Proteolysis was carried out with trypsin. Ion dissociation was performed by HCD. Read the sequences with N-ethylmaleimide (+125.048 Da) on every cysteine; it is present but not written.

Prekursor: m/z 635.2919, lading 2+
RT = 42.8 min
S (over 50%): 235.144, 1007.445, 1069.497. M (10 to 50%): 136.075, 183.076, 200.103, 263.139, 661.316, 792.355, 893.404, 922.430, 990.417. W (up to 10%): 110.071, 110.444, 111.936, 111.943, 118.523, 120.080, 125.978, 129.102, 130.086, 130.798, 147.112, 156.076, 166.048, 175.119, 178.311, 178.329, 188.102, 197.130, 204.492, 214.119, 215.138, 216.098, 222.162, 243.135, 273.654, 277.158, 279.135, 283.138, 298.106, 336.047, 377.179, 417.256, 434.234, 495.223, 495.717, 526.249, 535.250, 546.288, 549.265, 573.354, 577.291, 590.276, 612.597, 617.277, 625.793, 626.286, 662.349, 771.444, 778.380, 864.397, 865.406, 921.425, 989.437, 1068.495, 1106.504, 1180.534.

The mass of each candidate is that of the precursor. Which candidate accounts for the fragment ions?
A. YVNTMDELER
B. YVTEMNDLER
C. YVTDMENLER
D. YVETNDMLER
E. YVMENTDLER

A = YVNTMDELER. Number of matched b and y ions: 9 for A, 4 for B, 4 for C, 4 for D and 4 for E.

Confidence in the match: 99%
Peak annotations: 136.08 Y immonium, 175.12 y1+, 188.10 internal NT-CO, 214.12 internal VN, 215.14 internal EL-CO, 216.10 internal NT, 235.14 a2+, 243.14 internal EL, 263.14 b2+, 377.18 b3+, 495.22 y8-H2O++, 495.72 y8-NH3++, 546.29 y4+, 626.29 precursor-H2O++, 661.32 y5+, 792.36 y6+, 893.40 y7+, 989.44 y8-H2O+, 990.42 y8-NH3+, 1007.45 y8+, 1106.50 y9+